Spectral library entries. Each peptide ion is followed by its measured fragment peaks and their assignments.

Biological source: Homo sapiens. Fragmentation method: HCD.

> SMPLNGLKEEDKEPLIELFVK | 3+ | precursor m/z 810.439
120.081 7 imm. F
129.102 14 y1-H2O
143.082 64
147.113 10 y1
183.149 33 internal PL-CO
191.085 57 a2
211.144 27 internal PL
214.134 13
219.080 18 b2
246.182 9 y2
325.187 16 internal PLN
393.249 12 y3
453.271 9 internal EPLI
479.803 35 y8 2+
506.335 16 y4
562.801 19
618.317 19
627.322 51
635.376 17 y5
690.821 8
732.071 12
736.357 14 b13 2+
737.747 100 y19 3+
748.462 21 y6
909.994 9
944.022 11 y16 2+
958.597 91 y8
983.532 9
984.027 12
996.502 13
1001.050 30 y17 2+
1033.567 13
1057.597 18 y18 2+
1087.642 18 y9
1097.606 8 y19-NH3 2+
1106.119 84 y19 2+
1124.593 10
1235.635 8
1253.638 16
1380.640 10
Chance of being right: 0.99